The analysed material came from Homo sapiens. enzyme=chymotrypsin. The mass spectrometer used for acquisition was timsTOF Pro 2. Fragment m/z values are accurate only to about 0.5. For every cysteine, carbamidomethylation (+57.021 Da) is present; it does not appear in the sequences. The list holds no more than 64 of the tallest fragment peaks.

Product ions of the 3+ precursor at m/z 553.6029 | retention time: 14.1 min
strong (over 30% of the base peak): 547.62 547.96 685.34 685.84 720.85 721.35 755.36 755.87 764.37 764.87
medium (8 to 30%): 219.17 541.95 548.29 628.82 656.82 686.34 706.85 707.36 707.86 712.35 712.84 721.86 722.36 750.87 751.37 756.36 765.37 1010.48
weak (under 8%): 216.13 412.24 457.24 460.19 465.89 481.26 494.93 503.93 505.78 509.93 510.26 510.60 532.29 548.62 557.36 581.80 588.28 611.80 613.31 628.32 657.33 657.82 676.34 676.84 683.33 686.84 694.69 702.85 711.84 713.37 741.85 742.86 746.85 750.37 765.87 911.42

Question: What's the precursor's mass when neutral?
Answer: 1657.787 Da, obtained as 3 × (m/z − 1.00728).

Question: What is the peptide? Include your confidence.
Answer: NTEDKVSHVSTGGGASL
Est. probability: 0.99

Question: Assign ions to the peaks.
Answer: b2 (216.13) | y2 (219.17) | b4 (460.19) | b9^2 (505.78) | p-H2O^3 (547.62) | b5 (588.28) | b12^2 (628.32) | b13^2 (656.82) | b14^2 (685.34) | b15^2 (720.85) | b16-H2O^2 (755.36) | b16^2 (764.37) | b8 (911.42) | b9 (1010.48)

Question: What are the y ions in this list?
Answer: y2.

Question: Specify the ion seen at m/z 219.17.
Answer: The annotation at m/z 219.17 is y2, which stands for the last 2 residues (SL), charge 1+.

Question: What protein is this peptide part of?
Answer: Phosphoglycerate kinase 1 (PGK1, P00558), residues 384 to 400; the same sequence is also encoded elsewhere (other genes: 1).

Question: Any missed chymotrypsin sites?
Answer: The peptide contains none.